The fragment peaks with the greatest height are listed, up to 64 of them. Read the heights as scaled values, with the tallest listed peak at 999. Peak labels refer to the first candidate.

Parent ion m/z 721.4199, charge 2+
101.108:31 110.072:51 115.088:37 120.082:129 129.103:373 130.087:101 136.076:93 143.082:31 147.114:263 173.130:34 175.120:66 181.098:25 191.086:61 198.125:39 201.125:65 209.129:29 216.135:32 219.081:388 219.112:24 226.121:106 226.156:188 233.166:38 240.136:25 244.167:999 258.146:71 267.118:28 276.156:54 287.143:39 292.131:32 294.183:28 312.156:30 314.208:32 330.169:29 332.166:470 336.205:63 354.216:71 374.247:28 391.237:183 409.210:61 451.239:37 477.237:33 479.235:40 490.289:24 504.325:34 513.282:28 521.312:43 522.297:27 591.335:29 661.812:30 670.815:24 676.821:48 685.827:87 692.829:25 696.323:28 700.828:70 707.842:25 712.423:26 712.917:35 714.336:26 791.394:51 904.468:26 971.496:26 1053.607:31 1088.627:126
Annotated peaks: 147.114: y1 +K; 276.156: y2 +E; 490.289: y4 +TL; 591.335: y5 +T; 1088.627: y10; 226.156: b2 +KP; 354.216: b3 +Q; 1053.607: b10; 129.103: y1-H2O; 130.087: y1-NH3; 258.146: y2-H2O; 209.129: b2-NH3; 336.205: b3-H2O; 101.108: a1
Putative IDs:
* KPQPTVSLTTLEK (99%)
Precursor error: +4.5 ppm; Intensity explained: 27%; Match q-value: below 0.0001; Source protein: Mitochondrial thiamine pyrophosphate carrier 1 (CAALFM_C304630WA, Q5ANI2); Protein's organism: Candida albicans

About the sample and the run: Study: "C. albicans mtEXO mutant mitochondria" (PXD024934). The sample is from Candida albicans. The sample was digested using trypsin. Instrument used: LTQ Orbitrap Elite. Fragmentation used: HCD.